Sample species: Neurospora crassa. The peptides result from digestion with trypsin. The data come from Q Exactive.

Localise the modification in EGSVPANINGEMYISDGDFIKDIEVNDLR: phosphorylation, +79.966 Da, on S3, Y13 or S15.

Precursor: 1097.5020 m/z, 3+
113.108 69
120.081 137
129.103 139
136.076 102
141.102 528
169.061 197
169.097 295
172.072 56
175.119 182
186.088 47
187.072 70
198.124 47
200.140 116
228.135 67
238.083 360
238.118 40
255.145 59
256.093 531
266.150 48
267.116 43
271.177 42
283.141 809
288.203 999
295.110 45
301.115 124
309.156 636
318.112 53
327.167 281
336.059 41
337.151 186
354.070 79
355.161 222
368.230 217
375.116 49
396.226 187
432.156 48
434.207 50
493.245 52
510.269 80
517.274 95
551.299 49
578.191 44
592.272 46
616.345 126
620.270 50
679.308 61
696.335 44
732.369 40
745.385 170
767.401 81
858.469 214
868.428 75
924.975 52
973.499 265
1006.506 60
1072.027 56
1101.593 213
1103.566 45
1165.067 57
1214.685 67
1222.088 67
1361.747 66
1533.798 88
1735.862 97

The ion evidence from b3 at 354.070, y17^2+ at 1006.506 and y21^2+ at 1222.088 matches a modified S3 and not a modification on Y13. The ion evidence from b3 at 354.070, y15^2+ at 868.428 and y15 at 1735.862 matches a modified S3 and not a modification on S15. It sits on S3: EGS(+79.97)VPANINGEMYISDGDFIKDIEVNDLR.

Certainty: very strong
Matched peaks:
m/z 120.081: imm(F)
m/z 136.076: imm(Y)
m/z 141.102: int. PA-28
m/z 169.061: b2-18
m/z 169.097: int. PA
m/z 172.072: int. NG
m/z 175.119: y1
m/z 186.088: int. AN
m/z 187.072: b2
m/z 200.140: int. NI-28
m/z 228.135: int. NI
m/z 256.093: b3-98
m/z 267.116: int. MY-28
m/z 271.177: y2-17
m/z 283.141: int. PAN
m/z 288.203: y2
m/z 295.110: int. MY
m/z 301.115: int. NGE
m/z 318.112: int. GEM
m/z 336.059: b3-18
m/z 354.070: b3
m/z 355.161: b4-98
m/z 375.116: int. SDGD
m/z 396.226: int. PANI
m/z 432.156: int. NGEM
m/z 510.269: int. PANIN
m/z 517.274: y4
m/z 551.299: y9^2+
m/z 616.345: y5
m/z 745.385: y6
m/z 767.401: y13^2+
m/z 858.469: y7
m/z 868.428: y15^2+
m/z 924.975: y16^2+
m/z 973.499: y8
m/z 1006.506: y17^2+
m/z 1072.027: y18^2+
m/z 1101.593: y9
m/z 1165.067: y20^2+
m/z 1214.685: y10
m/z 1222.088: y21^2+
m/z 1361.747: y11
m/z 1533.798: y13
m/z 1735.862: y15